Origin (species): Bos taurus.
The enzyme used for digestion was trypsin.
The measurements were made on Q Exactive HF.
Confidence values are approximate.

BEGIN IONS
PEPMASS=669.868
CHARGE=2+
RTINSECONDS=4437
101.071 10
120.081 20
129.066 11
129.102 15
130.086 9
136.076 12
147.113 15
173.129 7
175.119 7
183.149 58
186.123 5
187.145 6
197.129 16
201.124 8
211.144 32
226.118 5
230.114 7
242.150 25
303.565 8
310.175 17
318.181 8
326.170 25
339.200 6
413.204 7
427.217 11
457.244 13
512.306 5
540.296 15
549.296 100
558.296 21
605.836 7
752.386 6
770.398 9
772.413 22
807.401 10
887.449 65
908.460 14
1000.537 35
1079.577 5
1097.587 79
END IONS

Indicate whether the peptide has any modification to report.
No reportable modification.

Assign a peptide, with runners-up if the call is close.
GALPLDTITFYK (0.99)

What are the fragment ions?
{"147.113": "y_1", "310.175": "y_2", "457.244": "y_3", "558.296": "y_4", "772.413": "y_6", "887.449": "y_7", "1000.537": "y_8", "1097.587": "y_9", "549.296": "y_9 2+", "605.836": "y_10 2+", "129.066": "b_2", "242.150": "b_3", "339.200": "b_4", "129.102": "y_1-H2O", "130.086": "y_1-NH3", "1079.577": "y_9-H2O", "540.296": "y_9-H2O 2+", "101.071": "a_2", "183.149": "int(LP-CO)", "211.144": "int(LP)", "326.170": "int(PLD)", "427.217": "int(PLDT)", "120.081": "immonium F", "136.076": "immonium Y"}

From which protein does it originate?
Endoplasmic reticulum resident protein 29 (ERP29, P81623), residues 34 to 45.